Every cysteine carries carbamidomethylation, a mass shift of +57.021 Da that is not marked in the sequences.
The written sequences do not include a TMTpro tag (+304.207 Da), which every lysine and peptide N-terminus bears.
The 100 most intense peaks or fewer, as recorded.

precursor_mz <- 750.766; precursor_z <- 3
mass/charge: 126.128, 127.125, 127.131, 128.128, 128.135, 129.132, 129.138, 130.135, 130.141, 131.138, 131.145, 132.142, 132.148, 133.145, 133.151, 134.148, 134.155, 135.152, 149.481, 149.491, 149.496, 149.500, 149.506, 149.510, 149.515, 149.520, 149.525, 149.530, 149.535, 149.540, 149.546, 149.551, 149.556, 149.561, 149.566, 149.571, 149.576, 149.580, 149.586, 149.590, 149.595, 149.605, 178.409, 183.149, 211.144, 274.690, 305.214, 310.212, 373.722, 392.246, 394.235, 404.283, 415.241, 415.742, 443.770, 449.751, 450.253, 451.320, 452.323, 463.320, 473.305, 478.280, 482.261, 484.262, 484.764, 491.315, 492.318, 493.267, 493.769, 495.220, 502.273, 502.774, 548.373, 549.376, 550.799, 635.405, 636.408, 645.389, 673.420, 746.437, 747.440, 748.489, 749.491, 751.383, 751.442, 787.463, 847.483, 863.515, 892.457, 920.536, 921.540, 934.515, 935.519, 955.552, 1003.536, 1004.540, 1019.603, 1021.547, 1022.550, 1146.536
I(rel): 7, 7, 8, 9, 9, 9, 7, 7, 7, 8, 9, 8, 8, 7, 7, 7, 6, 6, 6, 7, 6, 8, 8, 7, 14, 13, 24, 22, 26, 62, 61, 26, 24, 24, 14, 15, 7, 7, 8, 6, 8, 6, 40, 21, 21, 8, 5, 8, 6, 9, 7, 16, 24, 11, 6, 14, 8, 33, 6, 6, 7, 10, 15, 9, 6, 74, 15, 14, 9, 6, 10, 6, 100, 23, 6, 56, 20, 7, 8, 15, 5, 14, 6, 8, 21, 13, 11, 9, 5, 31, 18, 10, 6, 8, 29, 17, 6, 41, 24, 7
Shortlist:
* SVPGTTSSPLVGDISPK: 99%
Formula: C87[13C]14H170N20[15N]4O32
Theoretical neutral mass: 2249.2764 Da
Bonds covered: 14 of 16
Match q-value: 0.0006
Source protein: Sex comb on midleg-like protein 2 (SCML2, Q9UQR0)
Protein's organism: Homo sapiens
Measured neutral mass: 2249.276 Da
Interpreted peaks: 126.128 -> reporter ion | 127.125 -> reporter ion | 127.131 -> reporter ion | 128.128 -> reporter ion | 128.135 -> reporter ion | 129.132 -> reporter ion | 129.138 -> reporter ion | 130.135 -> reporter ion | 130.141 -> reporter ion | 131.138 -> reporter ion | 131.145 -> reporter ion | 132.142 -> reporter ion | 132.148 -> reporter ion | 133.145 -> reporter ion | 133.151 -> reporter ion | 134.148 -> reporter ion | 134.155 -> reporter ion | 135.152 -> reporter ion | 274.690 -> y2²⁺ | 305.214 -> intact tag | 310.212 -> int(PLV) | 392.246 -> b1 | 451.320 -> y1 | 452.323 -> y1 iso1 | 463.320 -> a2 | 473.305 -> b2-H2O | 482.261 -> int(PLVGD) | 491.315 -> b2 | 492.318 -> b2 iso1 | 548.373 -> y2 | 549.376 -> y2 iso1 | 635.405 -> y3 | 636.408 -> y3 iso1 | 645.389 -> b4 | 746.437 -> b5 | 747.440 -> b5 iso1 | 748.489 -> y4 | 749.491 -> y4 iso1 | 847.483 -> b6 | 863.515 -> y5 | 920.536 -> y6 | 921.540 -> y6 iso1 | 934.515 -> b7 | 935.519 -> b7 iso1 | 1003.536 -> b8-H2O | 1004.540 -> b8-H2O iso1 | 1019.603 -> y7 | 1021.547 -> b8 | 1022.550 -> b8 iso1

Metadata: Biological source: Homo sapiens. Conditions of this sample: strain: HCT116; material: cell lysate; extract: soluble fraction after 48-58 °C heat gradient; multiplexed treatments: water control, O-acetyl-ADP-ribose, ADP-ribose, nicotinamide, NAD, AMP (1 mM each). The proteins were cleaved with trypsin. Recorded with HCD fragmentation (instrument: Orbitrap Fusion Lumos).